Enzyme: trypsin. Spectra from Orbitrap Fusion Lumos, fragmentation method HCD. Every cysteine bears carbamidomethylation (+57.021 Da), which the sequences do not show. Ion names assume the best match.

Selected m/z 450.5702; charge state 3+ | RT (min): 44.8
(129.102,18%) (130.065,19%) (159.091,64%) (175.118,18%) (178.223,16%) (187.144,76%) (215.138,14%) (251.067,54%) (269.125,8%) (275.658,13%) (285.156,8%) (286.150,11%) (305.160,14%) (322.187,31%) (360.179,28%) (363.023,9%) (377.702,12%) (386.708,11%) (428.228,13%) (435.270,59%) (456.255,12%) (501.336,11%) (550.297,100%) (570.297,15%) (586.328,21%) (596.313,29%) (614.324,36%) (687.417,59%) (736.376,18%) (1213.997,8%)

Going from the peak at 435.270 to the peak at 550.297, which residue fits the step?
Peak-to-peak difference 115.027; matches aspartate (D), residue mass 115.027.

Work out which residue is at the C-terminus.
Arginine, symbol R.

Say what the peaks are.
y1 +R at 175.12, y2 +F at 322.19, y3 +L at 435.27, y4 +D at 550.30, y5 +W at 736.38, b2 +ER at 286.15, b4 +IG at 456.26, b6 +GT at 614.32, y2-NH3 at 305.16, y5-NH3++ at 360.18, b2-NH3 at 269.13, b6-H2O at 596.31, a6 at 586.33, imm. W at 159.09

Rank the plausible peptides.
ERIGGTWDLFR, probability 99%

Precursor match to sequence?
The error is 0.0 ppm relative to the theoretical m/z of 450.5702.